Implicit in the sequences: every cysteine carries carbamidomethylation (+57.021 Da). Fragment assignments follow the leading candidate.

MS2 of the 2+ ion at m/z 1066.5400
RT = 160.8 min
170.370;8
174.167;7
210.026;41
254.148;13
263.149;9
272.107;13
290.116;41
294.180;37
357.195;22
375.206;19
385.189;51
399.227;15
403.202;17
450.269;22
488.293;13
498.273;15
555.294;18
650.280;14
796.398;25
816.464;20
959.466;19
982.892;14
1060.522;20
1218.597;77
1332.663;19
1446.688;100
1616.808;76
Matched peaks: y2 +FK = 294.180; y4 +GV = 450.269; y7 +SCV = 796.398; y8 +Y = 959.466; y9 +T = 1060.522; y11 +GT = 1218.597; y13 +DL = 1446.688; y15 +GI = 1616.808; b3 +MGT = 290.116; b4 +I = 403.202; b3-H2O = 272.107; b4-H2O = 385.189; b5-H2O = 498.273; b6-H2O = 555.294; a4 = 375.206
Proposed peptides: {"MGTIIGIDLGTTYSCVGVFK": 0.99}
Modified residues: only the fixed ones
Matched intensity: 74%
Cleavages seen: 10 of 19
Protein: Endoplasmic reticulum chaperone BiP homolog (hsp-4, P20163)
Species: Caenorhabditis elegans
Measured neutral mass: 2131.065 Da
Order not shown by the fragments: M1-T3, G6-I7, D8-L9, G10-T11, S14-V16, G17-V18, F19-K20

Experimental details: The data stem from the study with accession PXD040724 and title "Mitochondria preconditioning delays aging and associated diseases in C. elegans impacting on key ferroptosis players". The sample was sourced from Caenorhabditis elegans. Experimental condition: material: whole worms; extract: tryptic digest of worm lysate. Proteins were subjected to digestion with trypsin. Mass spectrometer: Q Exactive.